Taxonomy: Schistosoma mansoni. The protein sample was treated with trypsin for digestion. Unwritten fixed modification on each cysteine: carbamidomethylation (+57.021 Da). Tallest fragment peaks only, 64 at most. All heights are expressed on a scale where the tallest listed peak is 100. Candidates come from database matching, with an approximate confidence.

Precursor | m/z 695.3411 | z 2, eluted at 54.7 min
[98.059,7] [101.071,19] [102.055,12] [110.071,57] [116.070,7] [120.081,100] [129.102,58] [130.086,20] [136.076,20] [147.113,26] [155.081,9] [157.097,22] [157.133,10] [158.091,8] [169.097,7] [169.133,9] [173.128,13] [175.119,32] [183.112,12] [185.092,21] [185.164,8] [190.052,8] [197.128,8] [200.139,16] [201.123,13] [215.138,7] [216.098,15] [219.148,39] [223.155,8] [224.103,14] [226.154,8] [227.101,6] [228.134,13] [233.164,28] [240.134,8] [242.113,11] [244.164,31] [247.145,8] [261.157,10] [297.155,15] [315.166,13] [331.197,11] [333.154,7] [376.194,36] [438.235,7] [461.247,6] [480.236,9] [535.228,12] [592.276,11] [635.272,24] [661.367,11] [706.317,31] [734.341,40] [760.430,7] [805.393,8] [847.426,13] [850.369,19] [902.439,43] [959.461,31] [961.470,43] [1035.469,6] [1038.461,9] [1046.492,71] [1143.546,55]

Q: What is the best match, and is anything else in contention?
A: VFPSGPVNCTSPK
Probability: 0.99

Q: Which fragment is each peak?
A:
  120.08 imm(F)
  1046.49 y10
  129.10 y1-H2O
  1143.55 y11
  902.44 y8
  219.15 a2
  706.32 y6
  959.46 y9
  244.16 y2
  147.11 y1
  130.09 y1-NH3
  224.10 internal PSG-H2O
  592.28 y5
  242.11 internal PSG
  331.20 y3
  480.24 y9++
  247.15 b2
  226.15 y2-H2O
  805.39 y7
  438.24 internal PSGPV

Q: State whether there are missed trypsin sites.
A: None.

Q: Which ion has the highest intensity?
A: That peak, m/z 120.081, is imm(F): the immonium ion of phenylalanine.

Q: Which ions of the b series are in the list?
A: b2.